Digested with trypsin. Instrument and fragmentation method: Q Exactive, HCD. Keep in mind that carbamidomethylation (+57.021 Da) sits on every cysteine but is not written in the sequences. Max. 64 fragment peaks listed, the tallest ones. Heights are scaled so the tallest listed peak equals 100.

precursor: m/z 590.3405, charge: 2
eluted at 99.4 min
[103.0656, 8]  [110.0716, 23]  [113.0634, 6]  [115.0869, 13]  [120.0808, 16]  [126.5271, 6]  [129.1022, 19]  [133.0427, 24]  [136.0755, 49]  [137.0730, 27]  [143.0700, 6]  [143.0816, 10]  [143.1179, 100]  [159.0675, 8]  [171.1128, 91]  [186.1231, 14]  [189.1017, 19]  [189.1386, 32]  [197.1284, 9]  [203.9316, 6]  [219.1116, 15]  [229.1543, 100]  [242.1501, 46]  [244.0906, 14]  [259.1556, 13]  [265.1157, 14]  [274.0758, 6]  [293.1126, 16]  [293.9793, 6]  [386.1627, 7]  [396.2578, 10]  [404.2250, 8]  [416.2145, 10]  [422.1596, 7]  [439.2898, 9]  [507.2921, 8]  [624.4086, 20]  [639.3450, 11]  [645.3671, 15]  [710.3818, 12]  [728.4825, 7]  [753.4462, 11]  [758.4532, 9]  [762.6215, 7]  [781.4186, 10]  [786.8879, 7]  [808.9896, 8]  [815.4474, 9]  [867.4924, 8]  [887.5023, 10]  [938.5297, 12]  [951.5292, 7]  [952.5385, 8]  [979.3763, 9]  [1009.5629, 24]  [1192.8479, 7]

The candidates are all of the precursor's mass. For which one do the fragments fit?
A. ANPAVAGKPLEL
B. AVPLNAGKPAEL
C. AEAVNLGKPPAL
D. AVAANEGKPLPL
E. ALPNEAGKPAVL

Answer: D (AVAANEGKPLPL).

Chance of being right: 0.99
Peaks accounted for: internal-AA-28 = 115.0869; internal-AA = 143.0816; a2 = 143.1179; b2 = 171.1128; internal-GK = 186.1231; y2 = 229.1543; b3 = 242.1501; internal-NE = 244.0906; internal-GKPL = 396.2578; y4 = 439.2898; y6 = 624.4086; y7 = 753.4462; y8 = 867.4924; y9 = 938.5297; b10 = 951.5292; b10 iso1 = 952.5385; y10 = 1009.5629